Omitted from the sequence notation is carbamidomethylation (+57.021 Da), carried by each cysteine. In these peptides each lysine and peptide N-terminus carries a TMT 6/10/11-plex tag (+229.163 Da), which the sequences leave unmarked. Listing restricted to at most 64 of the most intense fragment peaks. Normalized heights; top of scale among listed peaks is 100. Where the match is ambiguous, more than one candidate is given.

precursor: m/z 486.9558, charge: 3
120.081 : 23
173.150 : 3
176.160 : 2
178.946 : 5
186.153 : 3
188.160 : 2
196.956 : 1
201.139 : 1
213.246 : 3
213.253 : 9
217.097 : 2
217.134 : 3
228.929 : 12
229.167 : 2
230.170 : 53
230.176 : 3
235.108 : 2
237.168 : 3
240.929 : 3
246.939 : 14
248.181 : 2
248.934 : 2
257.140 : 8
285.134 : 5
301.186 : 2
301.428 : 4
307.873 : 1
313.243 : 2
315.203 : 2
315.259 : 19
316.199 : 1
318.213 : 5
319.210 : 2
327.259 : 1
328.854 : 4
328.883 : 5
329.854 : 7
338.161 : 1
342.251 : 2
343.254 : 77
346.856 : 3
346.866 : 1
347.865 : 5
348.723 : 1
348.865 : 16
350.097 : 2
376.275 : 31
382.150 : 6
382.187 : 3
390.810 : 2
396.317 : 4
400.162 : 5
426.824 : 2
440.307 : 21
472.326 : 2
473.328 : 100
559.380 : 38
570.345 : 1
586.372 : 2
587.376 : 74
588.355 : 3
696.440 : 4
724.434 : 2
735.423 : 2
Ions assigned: 376.275: y1 +K, 473.328: y2 +P, 237.168: y2^2, 588.355: y3 +D, 735.423: y4 +F, 343.254: b1 +L, 440.307: b2 +P, 587.376: b3 +F, 724.434: b4 +H, 570.345: y3-H2O, 315.259: a1, 559.380: a3, 696.440: a4, 257.140: int(FH-CO), 285.134: int(FH), 382.187: int(PFH), 400.162: int(HFD), 120.081: imm F, 230.170: whole tag
Putative peptide: LPFHFDPK
Assignment confidence: 99%
Theoretical neutral mass: 1457.8437 Da
Precursor mass error: +1.3 ppm
Bonds covered: 7 of 7
Order not shown by the fragments: none

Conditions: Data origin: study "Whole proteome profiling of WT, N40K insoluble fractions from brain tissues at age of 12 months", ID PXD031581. The sample comes from Mus musculus. Conditions of this sample: run type: fraction series; material: hippocampus; time: 12 months of age; extract: RIPA-insoluble fraction (8 M urea, 2% SDS); tmt mix: wild type and N40K transgenic; fraction: 34. Protease used: trypsin. These are HCD spectra acquired on Q Exactive HF.